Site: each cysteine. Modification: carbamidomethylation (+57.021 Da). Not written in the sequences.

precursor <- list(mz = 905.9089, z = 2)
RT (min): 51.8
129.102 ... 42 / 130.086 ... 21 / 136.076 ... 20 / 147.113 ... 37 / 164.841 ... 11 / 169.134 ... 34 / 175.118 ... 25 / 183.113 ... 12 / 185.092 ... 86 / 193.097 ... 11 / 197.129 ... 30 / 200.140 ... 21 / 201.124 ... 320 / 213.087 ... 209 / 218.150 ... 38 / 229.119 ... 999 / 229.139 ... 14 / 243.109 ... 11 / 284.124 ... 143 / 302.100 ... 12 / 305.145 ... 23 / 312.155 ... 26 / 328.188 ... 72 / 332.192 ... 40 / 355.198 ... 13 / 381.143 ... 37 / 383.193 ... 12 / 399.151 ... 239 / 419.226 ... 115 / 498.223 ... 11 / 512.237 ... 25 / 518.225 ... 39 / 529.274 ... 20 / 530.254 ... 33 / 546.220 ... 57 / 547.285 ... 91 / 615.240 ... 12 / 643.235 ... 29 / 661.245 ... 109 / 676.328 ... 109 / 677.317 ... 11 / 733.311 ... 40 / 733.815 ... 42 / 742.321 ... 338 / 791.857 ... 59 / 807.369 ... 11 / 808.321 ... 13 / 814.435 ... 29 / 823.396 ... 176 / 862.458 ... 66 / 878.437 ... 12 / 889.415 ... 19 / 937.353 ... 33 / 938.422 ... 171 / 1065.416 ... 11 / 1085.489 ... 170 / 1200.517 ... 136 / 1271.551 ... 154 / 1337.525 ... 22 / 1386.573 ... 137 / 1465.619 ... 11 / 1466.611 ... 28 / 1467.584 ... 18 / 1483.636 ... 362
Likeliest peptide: VEVPDADFDFEQSNAK - 0.99
Modifications: none
Molecular formula: C79H115N19O30
Theoretical neutral mass: 1809.8057 Da
Precursor mass error: -1.4 ppm
Share of listed intensity explained: 90%
Cleavages seen: 14 of 15
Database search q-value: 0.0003
Neutral mass: 1809.803 Da
Stretches of unproven order: V1-E2
Matched peaks: y1-18 129.102; y1-17 130.086; y1 147.113; internal VP-28 169.134; internal PD-28 185.092; internal VP 197.129; y2-18 200.140; a2 201.124; internal PD 213.087; y2 218.150; b2 229.119; internal PDA 284.124; internal DAD 302.100; internal VPD 312.155; b3 328.188; y3 332.192; internal VPDA 383.193; internal PDAD 399.151; y4 419.226; y5-18 529.274; y5-17 530.254; internal PDADF 546.220; y5 547.285; internal PDADFD 661.245; y6 676.328; y13-18(2+) 733.311; y13-17(2+) 733.815; y13(2+) 742.321; y14(2+) 791.857; y7 823.396; y8 938.422; y9 1085.489; y10 1200.517; y11 1271.551; y12 1386.573; y13-18 1465.619; y13-17 1466.611; y13 1483.636

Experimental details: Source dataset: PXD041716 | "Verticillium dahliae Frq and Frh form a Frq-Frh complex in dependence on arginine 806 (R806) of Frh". Species sampled: Verticillium dahliae JR2. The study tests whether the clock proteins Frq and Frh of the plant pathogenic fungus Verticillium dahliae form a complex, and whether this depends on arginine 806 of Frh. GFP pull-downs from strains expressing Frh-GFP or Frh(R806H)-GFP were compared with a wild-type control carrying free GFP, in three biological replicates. Sample conditions: strain: JR2; material: mycelium; medium: simulated xylem medium (liquid); time: 2 days. Digestion: trypsin. The measurements used Q Exactive HF as the mass spectrometer and HCD for fragmentation.